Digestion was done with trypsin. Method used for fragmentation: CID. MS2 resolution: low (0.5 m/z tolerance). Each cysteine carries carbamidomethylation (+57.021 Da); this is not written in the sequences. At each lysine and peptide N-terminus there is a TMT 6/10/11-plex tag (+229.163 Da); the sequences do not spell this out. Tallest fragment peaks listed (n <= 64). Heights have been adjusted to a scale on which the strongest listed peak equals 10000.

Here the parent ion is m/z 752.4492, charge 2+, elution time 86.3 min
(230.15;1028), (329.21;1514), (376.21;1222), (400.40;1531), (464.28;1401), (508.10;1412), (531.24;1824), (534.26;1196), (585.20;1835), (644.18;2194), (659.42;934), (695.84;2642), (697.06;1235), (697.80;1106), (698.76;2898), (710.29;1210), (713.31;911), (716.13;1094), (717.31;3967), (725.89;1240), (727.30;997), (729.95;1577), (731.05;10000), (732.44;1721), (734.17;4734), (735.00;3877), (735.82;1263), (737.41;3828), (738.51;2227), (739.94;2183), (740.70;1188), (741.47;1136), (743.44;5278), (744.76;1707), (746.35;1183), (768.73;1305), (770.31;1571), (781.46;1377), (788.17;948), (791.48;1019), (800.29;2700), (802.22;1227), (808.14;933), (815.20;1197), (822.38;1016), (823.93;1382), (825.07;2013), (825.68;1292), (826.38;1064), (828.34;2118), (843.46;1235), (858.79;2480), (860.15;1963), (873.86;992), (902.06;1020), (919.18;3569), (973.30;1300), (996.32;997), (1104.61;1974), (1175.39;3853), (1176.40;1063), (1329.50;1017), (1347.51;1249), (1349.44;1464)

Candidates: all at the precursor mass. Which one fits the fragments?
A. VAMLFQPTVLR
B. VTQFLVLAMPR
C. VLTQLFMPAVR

A, VAMLFQPTVLR. Totals of matched b and y ions: 13 for A, 4 for B and 3 for C.

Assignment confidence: very high
What each peak is:
b1	329.21
b3	531.24
y5	585.20
b4	644.18
y6	713.31
parent-H2O²⁺	743.44
y7	860.15
b6	919.18
y8	973.30
y9	1104.61
y10	1175.39
y10 M+1	1176.40
b10	1329.50